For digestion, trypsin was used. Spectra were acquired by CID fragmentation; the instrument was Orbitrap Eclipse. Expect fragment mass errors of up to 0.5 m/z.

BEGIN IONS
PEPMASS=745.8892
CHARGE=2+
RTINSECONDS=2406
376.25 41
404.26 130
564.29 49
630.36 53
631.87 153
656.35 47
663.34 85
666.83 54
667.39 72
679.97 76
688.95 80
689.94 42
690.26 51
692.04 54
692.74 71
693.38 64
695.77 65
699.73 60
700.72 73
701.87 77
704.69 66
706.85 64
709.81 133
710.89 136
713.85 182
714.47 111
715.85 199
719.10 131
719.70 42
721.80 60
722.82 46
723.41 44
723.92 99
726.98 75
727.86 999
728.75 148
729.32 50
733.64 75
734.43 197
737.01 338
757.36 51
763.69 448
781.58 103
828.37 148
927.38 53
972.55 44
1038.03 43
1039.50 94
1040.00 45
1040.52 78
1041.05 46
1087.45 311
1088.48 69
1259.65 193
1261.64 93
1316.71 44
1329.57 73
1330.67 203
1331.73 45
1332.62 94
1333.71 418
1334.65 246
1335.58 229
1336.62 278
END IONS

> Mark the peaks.
376.25 is a1, 404.26 is b1, 564.29 is b2, 656.35 is y6, 663.34 is b3, 734.43 is b4, 737.01 is p-H2O(2+), 757.36 is y7, 828.37 is y8, 927.38 is y9, 972.55 is b6, 1087.45 is y10, 1088.48 is y10 iso1, 1259.65 is b9, 1316.71 is b10

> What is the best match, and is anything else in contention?
(+304.21)-VC(+57.02)VATHSAEGR
Chance of being right: 0.99

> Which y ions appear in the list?
y6, y7, y8, y9 and y10.

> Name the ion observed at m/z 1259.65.
m/z 1259.65 is due to b9, that is, the first 9 residues (VCVATHSAE), charge 1+.

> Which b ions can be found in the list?
b1, b2, b3, b4, b6, b9 and b10.

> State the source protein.
RecD-like DNA helicase YrrC (KY5_1504, A0A291Q4J5), residues 394 to 404.